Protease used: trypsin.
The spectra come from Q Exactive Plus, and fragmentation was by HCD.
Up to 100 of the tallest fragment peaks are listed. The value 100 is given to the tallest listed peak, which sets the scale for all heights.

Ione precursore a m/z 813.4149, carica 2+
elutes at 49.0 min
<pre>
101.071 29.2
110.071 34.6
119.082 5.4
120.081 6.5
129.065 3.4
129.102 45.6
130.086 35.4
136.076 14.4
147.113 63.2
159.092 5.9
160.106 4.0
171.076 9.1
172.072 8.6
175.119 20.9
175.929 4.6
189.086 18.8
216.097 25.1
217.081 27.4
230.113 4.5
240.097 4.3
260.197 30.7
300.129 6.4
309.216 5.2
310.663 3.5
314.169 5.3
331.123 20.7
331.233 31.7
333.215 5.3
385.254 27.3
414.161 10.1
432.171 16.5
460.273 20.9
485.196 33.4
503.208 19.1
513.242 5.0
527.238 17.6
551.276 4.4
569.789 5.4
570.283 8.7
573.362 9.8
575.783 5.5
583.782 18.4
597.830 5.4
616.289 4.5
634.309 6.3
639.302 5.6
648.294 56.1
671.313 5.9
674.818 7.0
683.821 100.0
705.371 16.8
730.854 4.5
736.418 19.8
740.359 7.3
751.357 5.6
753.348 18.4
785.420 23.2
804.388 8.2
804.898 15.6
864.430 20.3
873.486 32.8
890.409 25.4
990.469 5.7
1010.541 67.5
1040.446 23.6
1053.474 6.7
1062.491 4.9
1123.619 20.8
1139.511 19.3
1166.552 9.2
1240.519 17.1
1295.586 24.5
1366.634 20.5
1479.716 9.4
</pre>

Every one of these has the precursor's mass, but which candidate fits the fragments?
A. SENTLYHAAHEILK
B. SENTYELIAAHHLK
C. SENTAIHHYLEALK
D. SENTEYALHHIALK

C
The counts of b and y ions that match are 11 for A, 11 for B, 28 for C and 14 for D.

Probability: 0.99
Fragment ions:
ion	m/z
Imm-H	110.071
y(1)-H2O	129.102
y(1)-NH3	130.086
Imm-Y	136.076
y(1)	147.113
a(2)	189.086
int. NT	216.097
b(2)	217.081
y(2)	260.197
int. LEA	314.169
b(3)	331.123
y(3)	331.233
b(4)-H2O	414.161
b(4)	432.171
y(4)	460.273
b(5)-H2O	485.196
b(5)	503.208
b(9)²⁺	527.238
y(5)	573.362
b(10)²⁺	583.782
y(10)²⁺	597.830
b(6)	616.289
b(11)-H2O²⁺	639.302
b(11)²⁺	648.294
b(12)-H2O²⁺	674.818
b(12)²⁺	683.821
y(12)²⁺	705.371
y(6)	736.418
b(13)²⁺	740.359
b(7)	753.348
prec-NH3²⁺	804.898
y(7)	873.486
b(8)	890.409
y(8)	1010.541
b(9)	1053.474
y(9)	1123.619
b(10)	1166.552
b(11)	1295.586
b(12)	1366.634
b(13)	1479.716
Another precursor seems to contribute: GNQWVGYDDQESVK, 2+, precursor 812.87. Ions: b(2) 172.072, b(3) 300.129, y(3) 333.215, y(9) 1040.446, y(10) 1139.511